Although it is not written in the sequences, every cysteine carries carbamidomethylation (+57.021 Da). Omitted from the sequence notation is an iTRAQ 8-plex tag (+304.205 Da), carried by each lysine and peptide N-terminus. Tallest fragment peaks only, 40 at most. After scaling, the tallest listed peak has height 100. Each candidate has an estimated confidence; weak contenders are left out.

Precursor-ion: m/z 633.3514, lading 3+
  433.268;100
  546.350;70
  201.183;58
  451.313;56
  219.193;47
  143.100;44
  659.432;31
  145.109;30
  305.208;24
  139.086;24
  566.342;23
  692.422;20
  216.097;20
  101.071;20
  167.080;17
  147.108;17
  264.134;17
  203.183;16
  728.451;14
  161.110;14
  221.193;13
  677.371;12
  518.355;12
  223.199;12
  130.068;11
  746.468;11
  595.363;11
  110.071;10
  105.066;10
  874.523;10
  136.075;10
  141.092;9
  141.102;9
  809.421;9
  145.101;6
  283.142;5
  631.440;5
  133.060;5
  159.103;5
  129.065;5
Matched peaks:
imm. Q: 101.07
internal-SQ: 216.10
intact tag: 305.21
b1+: 433.27
y1+: 451.31
a2+: 518.36
b2+: 546.35
y2+: 566.34
a3+: 631.44
b3+: 659.43
y3-NH3+: 677.37
b4-H2O+: 728.45
b4+: 746.47
y4+: 809.42
b5+: 874.52
Potential peptides:
1) QLLSQTNDQDK 99%
PTMs: only the fixed ones | Molecular formula: C66[13C]14H136N22[15N]2O28 | Mass error: -2.2 ppm | Share of listed intensity explained: 50% | Backbone bonds with an ion: 8 of 10 | Protein: GH11711p (CG17093, Q9VKT1) | Organism: Drosophila melanogaster | Residues whose order the peaks leave open: T6-N7, D8-Q9

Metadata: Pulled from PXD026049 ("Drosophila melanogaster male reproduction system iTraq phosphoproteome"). The specimen is from Drosophila melanogaster. Sample details: material: male reproductive system (testis, accessory gland, ejaculatory duct, ejaculatory bulb); extract: TiO2 phosphopeptide enrichment; mixed conditions: Wolbachia wMel-infected and uninfected males, 3 replicates each. Protease for the digest: trypsin. The spectra come from Q Exactive HF, and fragmentation was by HCD.